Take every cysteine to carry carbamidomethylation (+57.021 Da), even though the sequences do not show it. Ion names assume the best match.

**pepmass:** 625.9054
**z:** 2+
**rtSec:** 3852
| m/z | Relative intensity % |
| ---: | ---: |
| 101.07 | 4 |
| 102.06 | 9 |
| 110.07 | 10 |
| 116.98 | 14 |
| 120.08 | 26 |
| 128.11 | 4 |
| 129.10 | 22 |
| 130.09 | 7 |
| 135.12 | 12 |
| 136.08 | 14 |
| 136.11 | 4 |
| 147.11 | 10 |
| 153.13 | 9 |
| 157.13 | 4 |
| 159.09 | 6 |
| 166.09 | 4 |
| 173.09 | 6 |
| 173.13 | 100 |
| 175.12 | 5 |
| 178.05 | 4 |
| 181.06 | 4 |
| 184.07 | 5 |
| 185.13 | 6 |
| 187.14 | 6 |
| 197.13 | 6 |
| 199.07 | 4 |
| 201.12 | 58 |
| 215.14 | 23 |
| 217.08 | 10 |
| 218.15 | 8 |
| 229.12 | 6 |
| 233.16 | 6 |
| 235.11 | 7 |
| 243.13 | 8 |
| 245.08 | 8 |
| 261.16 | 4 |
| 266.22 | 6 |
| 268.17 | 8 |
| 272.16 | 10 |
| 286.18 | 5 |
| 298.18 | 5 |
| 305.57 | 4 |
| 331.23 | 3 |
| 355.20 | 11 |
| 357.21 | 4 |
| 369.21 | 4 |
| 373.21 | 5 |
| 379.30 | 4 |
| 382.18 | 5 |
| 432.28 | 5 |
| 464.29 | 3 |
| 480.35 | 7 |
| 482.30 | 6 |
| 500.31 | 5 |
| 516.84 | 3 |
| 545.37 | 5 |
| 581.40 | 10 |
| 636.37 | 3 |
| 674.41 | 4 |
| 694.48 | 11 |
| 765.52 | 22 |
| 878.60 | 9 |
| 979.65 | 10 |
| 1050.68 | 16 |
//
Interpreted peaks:
- y1, 153.13
- y2, 266.22
- y3, 379.30
- y4, 480.35
- y5, 581.40
- y6, 694.48
- y7, 765.52
- y8, 878.60
- y9, 979.65
- y10, 1050.68
- b2, 201.12
- b3, 272.16
- b4, 373.21
- y1-H2O, 135.12
- y1-NH3, 136.11
- y10-H2O++, 516.84
- b4-H2O, 355.20
- a2, 173.13
- int. IA-CO, 157.13
- int. AT, 173.09
- int. IA, 185.13
- int. TL-CO, 187.14
- int. TL-H2O, 197.13
- int. TL, 215.14
- int. IAT-H2O, 268.17
- int. IAT, 286.18
- int. ATLA, 357.21
Possible identities:
  SIATLAITTLLK[+6.0201] (confidence 99%)
Molecular formula: C51[13C]6H105N13O17
Backbone bonds with an ion: 10 of 11
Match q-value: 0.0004
Measured neutral mass: 1249.796 Da
Stretches of unproven order: S1-I2

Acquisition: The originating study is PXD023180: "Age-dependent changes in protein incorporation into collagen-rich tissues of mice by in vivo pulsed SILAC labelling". Sample species: Mus musculus. The sample: treatment: pulsed SILAC heavy lysine diet. The peptides come from proteins digested with trypsin. The fragmentation method was HCD.